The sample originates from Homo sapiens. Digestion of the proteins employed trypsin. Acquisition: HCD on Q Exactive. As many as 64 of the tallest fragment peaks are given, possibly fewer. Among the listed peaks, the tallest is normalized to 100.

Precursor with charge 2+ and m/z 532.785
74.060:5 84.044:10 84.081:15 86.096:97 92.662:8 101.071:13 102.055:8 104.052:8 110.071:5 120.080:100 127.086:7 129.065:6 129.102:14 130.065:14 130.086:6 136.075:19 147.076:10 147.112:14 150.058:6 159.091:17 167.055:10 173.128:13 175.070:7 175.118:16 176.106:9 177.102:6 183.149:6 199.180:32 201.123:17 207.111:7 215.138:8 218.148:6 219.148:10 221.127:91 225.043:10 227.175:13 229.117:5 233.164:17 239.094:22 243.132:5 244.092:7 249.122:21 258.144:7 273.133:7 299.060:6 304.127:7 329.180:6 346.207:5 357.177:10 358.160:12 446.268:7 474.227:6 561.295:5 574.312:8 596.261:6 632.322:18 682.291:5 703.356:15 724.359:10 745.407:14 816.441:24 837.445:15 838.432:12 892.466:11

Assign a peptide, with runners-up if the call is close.
TFLEDLQAK [secure, 99%]

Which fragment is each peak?
147.112 y1 +K | 218.148 y2 +A | 346.207 y3 +Q | 574.312 y5 +DL | 703.356 y6 +E | 816.441 y7 +L | 249.122 b2 +TF | 129.102 y1-H2O | 130.086 y1-NH3 | 201.123 y2-NH3 | 329.180 y3-NH3 | 74.060 a1 | 221.127 a2 | 215.138 internal LE-CO | 229.117 internal DL | 243.132 internal LE | 357.177 internal DLQ | 358.160 internal LED | 84.044 immonium E-H2O | 84.081 immonium K-NH3 | 86.096 immonium L/I | 101.071 immonium Q | 102.055 immonium E | 120.080 immonium F

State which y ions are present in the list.
y1, y2, y3, y5, y6 and y7.

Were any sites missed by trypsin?
Count: 0.

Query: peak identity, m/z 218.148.
The identity of the m/z 218.148 peak is y2: the last 2 residues (AK), charge 1+.